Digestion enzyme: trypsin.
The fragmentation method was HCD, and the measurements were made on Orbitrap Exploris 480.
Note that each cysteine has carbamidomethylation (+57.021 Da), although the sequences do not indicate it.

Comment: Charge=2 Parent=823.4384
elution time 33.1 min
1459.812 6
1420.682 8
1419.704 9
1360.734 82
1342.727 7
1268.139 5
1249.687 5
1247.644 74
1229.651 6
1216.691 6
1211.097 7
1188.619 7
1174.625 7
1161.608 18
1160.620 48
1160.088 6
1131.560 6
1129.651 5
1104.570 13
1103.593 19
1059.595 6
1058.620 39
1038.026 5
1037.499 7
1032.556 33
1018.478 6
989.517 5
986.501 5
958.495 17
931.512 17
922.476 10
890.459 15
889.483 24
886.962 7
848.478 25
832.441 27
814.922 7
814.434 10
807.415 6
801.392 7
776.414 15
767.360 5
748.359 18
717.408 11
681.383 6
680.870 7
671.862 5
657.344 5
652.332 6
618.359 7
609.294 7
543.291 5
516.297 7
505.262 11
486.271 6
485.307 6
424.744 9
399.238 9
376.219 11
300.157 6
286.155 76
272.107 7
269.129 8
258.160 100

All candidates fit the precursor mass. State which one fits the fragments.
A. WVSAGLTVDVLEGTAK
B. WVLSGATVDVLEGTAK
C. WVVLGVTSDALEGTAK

Which one? B, WVLSGATVDVLEGTAK. Matched b and y ions per candidate: 11 for A, 16 for B and 6 for C.

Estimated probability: 90%
Peaks accounted for:
258.160 → a(2)
286.155 → b(2)
300.157 → int(LEG)
376.219 → y(4)
399.238 → b(3)
486.271 → b(4)
505.262 → y(5)
543.291 → b(5)
671.862 → y(14)-H2O++
680.870 → y(14)++
717.408 → y(7)
814.922 → parent-NH3++
832.441 → y(8)
931.512 → y(9)
1032.556 → y(10)
1103.593 → y(11)
1160.620 → y(12)
1247.644 → y(13)
1342.727 → y(14)-H2O
1360.734 → y(14)
1459.812 → y(15)